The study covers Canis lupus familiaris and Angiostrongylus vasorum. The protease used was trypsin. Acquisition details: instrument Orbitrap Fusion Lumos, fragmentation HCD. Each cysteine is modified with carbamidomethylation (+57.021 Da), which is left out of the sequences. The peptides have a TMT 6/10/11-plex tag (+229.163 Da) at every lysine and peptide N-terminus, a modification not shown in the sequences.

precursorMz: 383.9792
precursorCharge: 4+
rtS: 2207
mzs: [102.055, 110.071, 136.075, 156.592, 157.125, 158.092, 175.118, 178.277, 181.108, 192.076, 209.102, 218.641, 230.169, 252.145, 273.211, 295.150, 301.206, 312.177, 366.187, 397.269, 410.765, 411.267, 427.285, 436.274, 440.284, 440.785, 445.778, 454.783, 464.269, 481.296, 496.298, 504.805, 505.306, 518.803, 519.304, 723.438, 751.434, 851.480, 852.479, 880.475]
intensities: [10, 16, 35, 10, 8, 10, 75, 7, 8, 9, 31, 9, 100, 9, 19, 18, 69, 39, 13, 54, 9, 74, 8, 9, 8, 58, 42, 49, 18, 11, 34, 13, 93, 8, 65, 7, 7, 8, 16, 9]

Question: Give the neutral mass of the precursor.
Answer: 1531.888 Da, calculated as (m/z − 1.00728) × 4.

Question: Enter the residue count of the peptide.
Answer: Residue count: 9.

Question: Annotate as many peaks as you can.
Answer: 175.118: y1 +R | 312.177: y2 +H | 156.592: y2^2 | 496.298: y4 +IA | 301.206: b1 +A | 464.269: b2 +Y | 411.267: b3^2 +K | 454.783: b4^2 +S | 519.304: b5^2 +E | 158.092: y1-NH3 | 295.150: y2-NH3 | 366.187: y3-NH3 | 445.778: b4-H2O^2 | 273.211: a1 | 436.274: a2 | 181.108: int AH-CO | 209.102: int AH | 102.055: imm. E | 110.071: imm. H | 136.075: imm. Y | 230.169: intact tag

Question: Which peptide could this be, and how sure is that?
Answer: AYKSEIAHR (secure, 99%)

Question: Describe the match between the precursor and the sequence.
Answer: The m/z calculates to 383.9792, so the error is 0.0 ppm.

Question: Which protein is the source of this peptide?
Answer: Albumin (ALB, P49822, Canis lupus), residues 26 to 34 (shared; other genes: 1).

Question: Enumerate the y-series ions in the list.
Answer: y1, y2 and y4.